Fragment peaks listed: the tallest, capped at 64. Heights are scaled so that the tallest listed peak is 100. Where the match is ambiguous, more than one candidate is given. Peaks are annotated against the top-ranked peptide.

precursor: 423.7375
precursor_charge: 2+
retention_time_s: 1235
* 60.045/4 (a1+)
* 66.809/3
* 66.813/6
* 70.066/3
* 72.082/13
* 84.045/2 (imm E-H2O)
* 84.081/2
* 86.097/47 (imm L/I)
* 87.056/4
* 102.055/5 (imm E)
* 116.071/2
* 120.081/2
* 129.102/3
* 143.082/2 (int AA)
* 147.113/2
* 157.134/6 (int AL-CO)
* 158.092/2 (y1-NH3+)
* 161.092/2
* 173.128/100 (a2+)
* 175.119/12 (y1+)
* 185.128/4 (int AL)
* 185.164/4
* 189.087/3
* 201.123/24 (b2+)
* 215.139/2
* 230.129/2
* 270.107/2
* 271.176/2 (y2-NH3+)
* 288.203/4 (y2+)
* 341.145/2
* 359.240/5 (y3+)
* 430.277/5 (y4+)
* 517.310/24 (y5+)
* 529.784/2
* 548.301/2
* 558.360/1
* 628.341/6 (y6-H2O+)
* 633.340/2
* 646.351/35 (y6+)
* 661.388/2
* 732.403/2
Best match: SLESAALR (very strong, 99%)
Molecular formula: C35H63N11O13; Calculated mass: 845.4607 Da; Error: -0.3 ppm; Cleavages seen: 6 of 7; Taxon: Caulobacter vibrioides; Observed mass: 845.460 Da; Residues the ladder does not order: S1-L2

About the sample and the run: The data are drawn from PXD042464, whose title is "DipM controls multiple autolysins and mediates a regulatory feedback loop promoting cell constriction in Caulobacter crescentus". Sample: Caulobacter vibrioides. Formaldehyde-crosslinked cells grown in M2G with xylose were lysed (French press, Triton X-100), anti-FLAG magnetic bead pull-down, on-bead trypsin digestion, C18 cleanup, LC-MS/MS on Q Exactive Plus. Sample details: strain: NA1000 derivative; material: cells; extract: anti-FLAG co-immunoprecipitation after formaldehyde crosslinking. Digestion protease: trypsin. Setup: Q Exactive Plus, HCD.